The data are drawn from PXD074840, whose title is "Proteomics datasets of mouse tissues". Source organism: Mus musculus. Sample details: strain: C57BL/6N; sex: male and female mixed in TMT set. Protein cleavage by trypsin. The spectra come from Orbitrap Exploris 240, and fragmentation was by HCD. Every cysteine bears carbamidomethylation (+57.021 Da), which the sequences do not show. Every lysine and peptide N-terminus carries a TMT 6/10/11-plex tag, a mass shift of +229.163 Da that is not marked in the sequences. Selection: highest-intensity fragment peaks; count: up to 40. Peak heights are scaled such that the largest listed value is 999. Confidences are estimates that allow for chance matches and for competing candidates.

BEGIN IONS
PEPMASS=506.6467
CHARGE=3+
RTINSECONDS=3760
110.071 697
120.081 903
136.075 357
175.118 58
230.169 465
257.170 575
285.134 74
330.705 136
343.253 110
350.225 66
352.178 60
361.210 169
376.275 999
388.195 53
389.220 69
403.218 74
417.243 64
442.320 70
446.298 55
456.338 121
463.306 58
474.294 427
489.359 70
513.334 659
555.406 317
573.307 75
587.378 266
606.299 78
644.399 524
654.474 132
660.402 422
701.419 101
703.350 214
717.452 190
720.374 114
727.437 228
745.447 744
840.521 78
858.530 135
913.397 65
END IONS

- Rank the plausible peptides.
    MLIGTIFHK [99%]

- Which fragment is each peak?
  110.07 Imm-H; 120.08 Imm-F; 230.17 whole tag; 257.17 y2²⁺; 285.13 int FH; 330.71 y3²⁺; 361.21 b1; 376.28 y1; 446.30 a2; 474.29 b2; 513.33 y2; 587.38 b3; 644.40 b4; 660.40 y3; 717.45 a5; 727.44 b5-H2O; 745.45 b5; 840.52 b6-H2O; 858.53 b6

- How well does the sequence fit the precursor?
  theoretical_mz=506.6475; error=-1.5 ppm.

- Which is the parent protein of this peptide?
  Serum paraoxonase/lactonase 3 (Pon3, Q62087), residues 340 to 348.

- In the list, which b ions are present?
  b1, b2, b3, b4, b5 and b6.